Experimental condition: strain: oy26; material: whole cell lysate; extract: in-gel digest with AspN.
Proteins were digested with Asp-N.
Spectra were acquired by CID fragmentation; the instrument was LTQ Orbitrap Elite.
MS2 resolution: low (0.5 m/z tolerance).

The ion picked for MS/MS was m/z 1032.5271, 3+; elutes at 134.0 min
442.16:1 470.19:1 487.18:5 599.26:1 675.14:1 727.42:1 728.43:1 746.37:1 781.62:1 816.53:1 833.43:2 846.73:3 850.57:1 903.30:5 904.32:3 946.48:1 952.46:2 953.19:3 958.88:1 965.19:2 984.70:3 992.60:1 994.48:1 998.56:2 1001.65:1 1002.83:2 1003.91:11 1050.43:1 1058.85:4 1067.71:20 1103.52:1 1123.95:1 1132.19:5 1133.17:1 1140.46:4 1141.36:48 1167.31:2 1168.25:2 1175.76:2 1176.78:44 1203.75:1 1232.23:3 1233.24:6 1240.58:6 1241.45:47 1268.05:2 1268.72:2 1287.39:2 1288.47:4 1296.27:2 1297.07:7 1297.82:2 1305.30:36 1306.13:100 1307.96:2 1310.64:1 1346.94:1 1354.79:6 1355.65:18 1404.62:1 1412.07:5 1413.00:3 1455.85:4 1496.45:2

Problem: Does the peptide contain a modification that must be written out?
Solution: None.

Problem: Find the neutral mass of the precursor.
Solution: From (m/z − 1.00728) × 3 we get 3094.559 Da.

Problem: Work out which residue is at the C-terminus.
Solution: G, that is, glycine.

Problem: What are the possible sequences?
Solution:
1. DASNVEEAFQTVLTEIFRIVSNRSLEAG | 99%

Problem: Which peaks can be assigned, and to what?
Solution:
487.18 b5
833.43 y8
846.73 y15++
952.46 y17++
1240.58 y22++
1296.27 y23-H2O++
1305.30 y23++
1412.07 y25++

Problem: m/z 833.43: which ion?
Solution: m/z 833.43 is assigned as y8, that is, the last 8 residues (SNRSLEAG), charge 1+.

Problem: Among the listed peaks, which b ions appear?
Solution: b5.

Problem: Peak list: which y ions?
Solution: y8, y15, y17, y22, y23 and y25.